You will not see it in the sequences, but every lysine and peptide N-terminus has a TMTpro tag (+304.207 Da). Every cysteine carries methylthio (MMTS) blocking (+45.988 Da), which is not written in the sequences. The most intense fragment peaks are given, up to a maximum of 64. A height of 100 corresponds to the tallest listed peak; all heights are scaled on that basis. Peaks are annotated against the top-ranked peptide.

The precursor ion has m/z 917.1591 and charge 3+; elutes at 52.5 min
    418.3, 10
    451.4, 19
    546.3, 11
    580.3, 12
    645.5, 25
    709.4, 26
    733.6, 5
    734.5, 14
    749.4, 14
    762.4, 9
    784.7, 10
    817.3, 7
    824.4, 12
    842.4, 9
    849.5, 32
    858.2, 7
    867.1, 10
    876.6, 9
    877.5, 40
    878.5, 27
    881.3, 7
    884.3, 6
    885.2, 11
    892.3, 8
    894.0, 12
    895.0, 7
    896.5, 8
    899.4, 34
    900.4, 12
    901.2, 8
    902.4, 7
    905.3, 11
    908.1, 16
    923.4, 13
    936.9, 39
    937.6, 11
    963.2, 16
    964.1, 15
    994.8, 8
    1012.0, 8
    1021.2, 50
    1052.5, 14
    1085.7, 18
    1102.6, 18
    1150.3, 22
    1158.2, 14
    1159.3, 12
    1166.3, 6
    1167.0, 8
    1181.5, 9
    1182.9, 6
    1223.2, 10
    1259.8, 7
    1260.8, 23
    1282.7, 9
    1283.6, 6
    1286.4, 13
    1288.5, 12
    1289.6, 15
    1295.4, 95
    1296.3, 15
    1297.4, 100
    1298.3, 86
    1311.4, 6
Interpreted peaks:
mz,ion
1021.2,b13(2+)
877.5,b5
936.9,y11(2+)
849.5,b10(2+)
878.5,b5+i
709.4,y3
1150.3,b15(2+)
451.4,y1
1085.7,b14(2+)
1102.6,y14(2+)
734.5,b8(2+)
1052.5,y6
923.4,y5
824.4,y4
580.3,y2
546.3,b2
418.3,b1
762.4,b4
1181.5,y7
1282.7,y8
994.8,y12(2+)
1012.0,b13-H2O(2+)
858.2,y9(2+)
1283.6,y8+i
Likeliest peptide: LQSEDSAKTEEVDEEK
How sure: 99%
Monoisotopic mass: 2748.4487 Da
Explained intensity: 38%
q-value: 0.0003
Residues whose order the peaks leave open: S3-E4, S6-A7

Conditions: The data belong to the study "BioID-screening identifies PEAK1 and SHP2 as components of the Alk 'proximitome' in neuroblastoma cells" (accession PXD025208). Source species: Homo sapiens. For digestion, trypsin was used. These are CID spectra acquired on Orbitrap Fusion Lumos. MS2 resolution: low (0.5 m/z tolerance).